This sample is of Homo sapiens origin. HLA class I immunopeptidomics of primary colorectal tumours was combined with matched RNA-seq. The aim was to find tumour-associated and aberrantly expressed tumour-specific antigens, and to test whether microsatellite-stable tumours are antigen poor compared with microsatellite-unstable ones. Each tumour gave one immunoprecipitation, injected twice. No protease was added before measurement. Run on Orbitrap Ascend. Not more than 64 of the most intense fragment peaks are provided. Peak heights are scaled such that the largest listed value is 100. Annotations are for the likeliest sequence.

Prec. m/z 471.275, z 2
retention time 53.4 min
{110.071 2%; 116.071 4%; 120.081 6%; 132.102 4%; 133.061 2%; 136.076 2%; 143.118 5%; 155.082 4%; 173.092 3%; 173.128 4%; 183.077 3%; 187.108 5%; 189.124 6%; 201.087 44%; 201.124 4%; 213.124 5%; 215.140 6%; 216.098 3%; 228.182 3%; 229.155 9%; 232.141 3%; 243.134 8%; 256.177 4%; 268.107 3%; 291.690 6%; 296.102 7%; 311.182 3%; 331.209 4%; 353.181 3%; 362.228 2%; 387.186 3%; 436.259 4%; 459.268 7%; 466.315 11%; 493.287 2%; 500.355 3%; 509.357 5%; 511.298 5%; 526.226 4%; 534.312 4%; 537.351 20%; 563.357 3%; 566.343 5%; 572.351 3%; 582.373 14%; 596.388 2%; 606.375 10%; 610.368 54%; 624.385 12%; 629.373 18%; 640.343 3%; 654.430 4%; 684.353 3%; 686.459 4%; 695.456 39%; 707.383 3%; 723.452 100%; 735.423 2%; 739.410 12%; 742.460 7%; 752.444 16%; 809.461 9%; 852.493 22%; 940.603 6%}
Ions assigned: b7+ 723.45, b6+ 610.37, y2-H2O+ 201.09, a7+ 695.46, b8+ 852.49, a6+ 582.37, LE internal 243.13, LE-CO internal 215.14, b5+ 511.30, VT internal 201.12, b2+ 155.08, VT-CO internal 173.13, RV internal 256.18, RV-CO internal 228.18, b3+ 311.18, b7++ 362.23, b5-H2O+ 493.29
Leading candidate: GPRVTVLEA
Estimated probability: 99%
PTMs: none | Calculated monoisotopic mass: 940.5342 Da | Share of listed intensity explained: 54% | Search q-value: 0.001 | Source protein: Rho guanine nucleotide exchange factor 10-like protein (ARHGEF10L, Q9HCE6) | Protein's organism: Homo sapiens | Precursor neutral mass: 940.535 Da